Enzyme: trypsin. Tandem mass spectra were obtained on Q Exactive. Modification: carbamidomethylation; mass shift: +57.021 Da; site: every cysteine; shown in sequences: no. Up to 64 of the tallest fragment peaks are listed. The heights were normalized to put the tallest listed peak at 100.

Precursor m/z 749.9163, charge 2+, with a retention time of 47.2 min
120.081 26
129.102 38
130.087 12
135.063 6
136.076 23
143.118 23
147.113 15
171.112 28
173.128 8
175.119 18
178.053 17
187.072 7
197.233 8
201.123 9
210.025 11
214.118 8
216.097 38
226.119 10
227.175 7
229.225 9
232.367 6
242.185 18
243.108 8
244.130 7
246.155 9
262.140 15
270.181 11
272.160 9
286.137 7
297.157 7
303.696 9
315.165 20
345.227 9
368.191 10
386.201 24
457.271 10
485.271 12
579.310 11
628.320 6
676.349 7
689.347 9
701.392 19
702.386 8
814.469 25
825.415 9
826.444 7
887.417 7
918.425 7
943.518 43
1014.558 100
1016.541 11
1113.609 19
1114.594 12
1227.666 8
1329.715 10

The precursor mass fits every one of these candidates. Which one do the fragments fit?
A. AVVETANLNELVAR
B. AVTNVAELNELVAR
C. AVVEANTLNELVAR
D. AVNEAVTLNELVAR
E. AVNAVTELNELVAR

B fits best. Matched b and y ions stand at 7 for A, 12 for B, 7 for C, 6 for D and 7 for E.

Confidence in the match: firm
Fragment assignments: 143.118 [a2], 171.112 [b2], 173.128 [internal VT-CO], 175.119 [y1], 201.123 [internal VT], 214.118 [internal NV], 216.097 [internal TN], 246.155 [y2], 272.160 [b3], 297.157 [internal VTN-H2O], 315.165 [internal VTN], 345.227 [y3], 368.191 [b4-H2O], 386.201 [b4], 485.271 [b5], 701.392 [y6], 814.469 [y7], 943.518 [y8], 1014.558 [y9], 1227.666 [y11]